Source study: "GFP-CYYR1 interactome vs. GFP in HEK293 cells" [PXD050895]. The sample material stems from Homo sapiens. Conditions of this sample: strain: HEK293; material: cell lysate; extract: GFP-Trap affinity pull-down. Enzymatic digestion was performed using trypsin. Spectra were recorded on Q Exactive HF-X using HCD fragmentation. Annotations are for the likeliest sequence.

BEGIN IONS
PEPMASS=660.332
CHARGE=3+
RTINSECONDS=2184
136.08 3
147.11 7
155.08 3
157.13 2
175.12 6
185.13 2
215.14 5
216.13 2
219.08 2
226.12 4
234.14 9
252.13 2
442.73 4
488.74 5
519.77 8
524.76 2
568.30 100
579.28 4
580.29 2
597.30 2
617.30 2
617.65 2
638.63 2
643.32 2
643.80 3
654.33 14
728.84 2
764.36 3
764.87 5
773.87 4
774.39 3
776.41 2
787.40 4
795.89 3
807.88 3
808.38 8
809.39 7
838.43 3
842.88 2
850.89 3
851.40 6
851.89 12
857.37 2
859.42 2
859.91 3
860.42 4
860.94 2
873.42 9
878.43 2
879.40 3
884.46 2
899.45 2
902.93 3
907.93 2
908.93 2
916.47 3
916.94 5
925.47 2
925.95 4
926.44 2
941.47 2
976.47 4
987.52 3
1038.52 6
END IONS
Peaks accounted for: 147.11 -> y1; 234.14 -> y2; 925.47 -> y16++; 579.28 -> b10++; 643.80 -> b11++; 773.87 -> b13++; 809.39 -> b14++; 873.42 -> b15++; 916.94 -> b16++; 216.13 -> y2-H2O; 617.30 -> y11-H2O++; 795.89 -> y14-NH3++; 859.91 -> y15-H2O++; 860.42 -> y15-NH3++; 916.47 -> y16-H2O++; 764.87 -> b13-H2O++; 907.93 -> b16-H2O++; 215.14 -> a2; 654.33 -> prec-H2O+++
Suggested sequence: ELEEARASRDEIFAQSK, highly likely
Modifications: none | Share of listed intensity explained: 27% | Backbone bonds with an ion: 7 of 16 | Protein's organism: Homo sapiens | Precursor neutral mass: 1977.974 Da | Order not fixed by the main ion series: L2-D10, I12-F13